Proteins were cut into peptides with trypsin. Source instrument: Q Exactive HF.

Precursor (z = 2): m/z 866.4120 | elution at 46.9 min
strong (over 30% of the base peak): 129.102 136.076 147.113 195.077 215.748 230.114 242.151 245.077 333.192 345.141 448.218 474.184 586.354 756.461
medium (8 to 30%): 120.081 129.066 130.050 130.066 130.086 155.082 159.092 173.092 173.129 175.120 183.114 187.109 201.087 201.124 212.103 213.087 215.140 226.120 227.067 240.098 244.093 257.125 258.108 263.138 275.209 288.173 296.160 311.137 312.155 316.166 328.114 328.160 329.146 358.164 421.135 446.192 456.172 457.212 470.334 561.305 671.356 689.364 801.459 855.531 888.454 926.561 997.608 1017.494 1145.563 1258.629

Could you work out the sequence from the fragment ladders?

The precursor at m/z 866.4120 with charge 2+ has a neutral mass of 1730.809 Da.

Stepping through the y ions from the C-terminus, beginning from water plus a proton (19.018):
y1 147.113: +128.095 = K
y2 333.192: +186.079 = W
y3 448.218: +115.026 = D
y4 561.305: +113.087 = L/I
y5 689.364: +128.059 = Q
y7 888.454: +199.090 = a mass that would fit A + Q
y8 1017.494: +129.040 = E
y9 1145.563: +128.069 = Q
y10 1258.629: +113.066 = L/I
Gap from the last y ion to MH+: 473.19 = an unresolved gap

With a proton (1.007) as the starting point, the b ladder from the N-terminus reads:
b2 230.114: +229.107 = a mass that would fit Q + T
b3 345.141: +115.027 = D
b4 474.184: +129.043 = E

Combined: {229.107}DELQE{199.090}QLDWK. These steps give only the mass of each gap. Leu and Ile weigh the same, so both are written L.

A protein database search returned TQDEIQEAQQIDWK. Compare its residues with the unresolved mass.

229.107: TQ, 229.106 by calculation
199.090: AQ, 199.096 by calculation
Whole peptide: calculated 1730.811 Da, measured 1730.809.

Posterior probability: 0.99
Fragment ions: 147.113 [y1] | 333.192 [y2] | 448.218 [y3] | 561.305 [y4] | 689.364 [y5] | 888.454 [y7] | 1017.494 [y8] | 1145.563 [y9] | 1258.629 [y10] | 230.114 [b2] | 345.141 [b3] | 474.184 [b4] | 129.102 [y1-H2O] | 130.086 [y1-NH3] | 316.166 [y2-NH3] | 671.356 [y5-H2O] | 212.103 [b2-H2O] | 213.087 [b2-NH3] | 328.114 [b3-NH3] | 456.172 [b4-H2O] | 311.137 [QEA-H2O internal] | 328.160 [AQQ internal] | 329.146 [QEA internal] | 358.164 [DEI internal] | 159.092 [immonium W]